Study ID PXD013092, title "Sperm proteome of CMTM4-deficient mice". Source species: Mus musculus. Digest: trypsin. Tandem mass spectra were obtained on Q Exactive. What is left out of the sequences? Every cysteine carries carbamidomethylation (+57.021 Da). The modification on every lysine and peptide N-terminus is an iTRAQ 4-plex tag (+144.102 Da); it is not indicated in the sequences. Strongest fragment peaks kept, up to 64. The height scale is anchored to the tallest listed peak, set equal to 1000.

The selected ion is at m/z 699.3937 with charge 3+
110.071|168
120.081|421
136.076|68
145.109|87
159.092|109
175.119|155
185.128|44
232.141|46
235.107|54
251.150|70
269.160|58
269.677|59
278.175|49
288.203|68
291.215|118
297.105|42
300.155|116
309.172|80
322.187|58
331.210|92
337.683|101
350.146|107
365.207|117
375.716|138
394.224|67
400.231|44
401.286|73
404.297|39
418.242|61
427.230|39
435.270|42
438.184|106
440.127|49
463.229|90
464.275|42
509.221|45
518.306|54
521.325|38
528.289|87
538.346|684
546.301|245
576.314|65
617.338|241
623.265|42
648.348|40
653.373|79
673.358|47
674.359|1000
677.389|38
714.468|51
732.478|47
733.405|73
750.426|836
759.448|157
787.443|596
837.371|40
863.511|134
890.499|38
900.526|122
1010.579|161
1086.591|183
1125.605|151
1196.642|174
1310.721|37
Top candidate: SVSQAGLLADFIPDHLLR
Match probability: 99%
Formula: C92[13C]3H154N25[15N]O27; Calculated mass: 2095.1548 Da; Error: +2.1 ppm; Matched intensity: 81%; Protein: Amino acid transporter heavy chain SLC3A2 (Slc3a2, P10852); Location: 328-345; Species: Mus musculus; Neutral mass: 2095.159 Da; Cleavage: one end was not made by the enzyme
Fragment ions: Imm-H = 110.071, Imm-F = 120.081, whole tag = 145.109, y1 = 175.119, int LA = 185.128, b1 = 232.141, int HL = 251.150, y4^2+ = 269.677, y2 = 288.203, int LAD = 300.155, b2 = 331.210, int PDH = 350.146, y6^2+ = 375.716, b3-18 = 400.231, y3 = 401.286, b3 = 418.242, int IPDH = 463.229, a4 = 518.306, y4-17 = 521.325, b4-18 = 528.289, y4 = 538.346, b4 = 546.301, int PDHLL = 576.314, b5 = 617.338, y5 = 653.373, b6 = 674.359, y6-17 = 733.405, y6 = 750.426, a7 = 759.448, b7 = 787.443, y7 = 863.511, b8 = 900.526, y8 = 1010.579, b10 = 1086.591, y9 = 1125.605, y10 = 1196.642